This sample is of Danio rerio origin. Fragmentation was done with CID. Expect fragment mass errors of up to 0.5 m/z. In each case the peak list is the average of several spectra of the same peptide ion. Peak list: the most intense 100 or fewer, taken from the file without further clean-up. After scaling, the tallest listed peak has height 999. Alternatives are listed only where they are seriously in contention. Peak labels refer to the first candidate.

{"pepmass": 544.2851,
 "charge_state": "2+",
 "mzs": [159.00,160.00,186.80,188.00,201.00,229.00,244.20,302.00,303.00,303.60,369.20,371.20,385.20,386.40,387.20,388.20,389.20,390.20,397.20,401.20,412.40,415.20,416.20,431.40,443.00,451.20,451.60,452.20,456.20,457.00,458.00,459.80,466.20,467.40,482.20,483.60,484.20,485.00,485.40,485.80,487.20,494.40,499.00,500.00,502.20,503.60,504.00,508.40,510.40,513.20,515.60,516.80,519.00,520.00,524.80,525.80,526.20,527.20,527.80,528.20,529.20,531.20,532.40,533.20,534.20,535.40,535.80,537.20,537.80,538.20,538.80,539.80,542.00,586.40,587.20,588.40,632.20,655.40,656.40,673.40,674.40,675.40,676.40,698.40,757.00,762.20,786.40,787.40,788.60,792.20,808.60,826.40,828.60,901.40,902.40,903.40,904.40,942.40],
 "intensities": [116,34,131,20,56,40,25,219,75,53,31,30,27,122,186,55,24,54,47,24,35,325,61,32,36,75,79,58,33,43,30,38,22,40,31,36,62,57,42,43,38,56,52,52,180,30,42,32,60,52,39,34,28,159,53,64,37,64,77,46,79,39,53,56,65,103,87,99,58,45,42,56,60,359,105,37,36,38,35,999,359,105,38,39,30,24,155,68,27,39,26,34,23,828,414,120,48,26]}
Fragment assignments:
m/z 159.00: a2+
m/z 186.80: b2+
m/z 302.00: b3+
m/z 387.20: a4+
m/z 390.20: y3+
m/z 397.20: b4-H2O+
m/z 415.20: b4+
m/z 416.20: b4+ iso1
m/z 484.20: b5-H2O+
m/z 502.20: b5+
m/z 535.40: prec-H2O++
m/z 586.40: y5+
m/z 673.40: y6+
m/z 674.40: y6+ iso1
m/z 698.40: b7+
m/z 786.40: y7+
m/z 787.40: y7+ iso1
m/z 826.40: b8+
m/z 901.40: y8+
m/z 902.40: y8+ iso1
Matches: {"SVDISPVQDK": "99%"}
PTMs: none; Formula: C46H78N12O18; Bond coverage: 6 of 9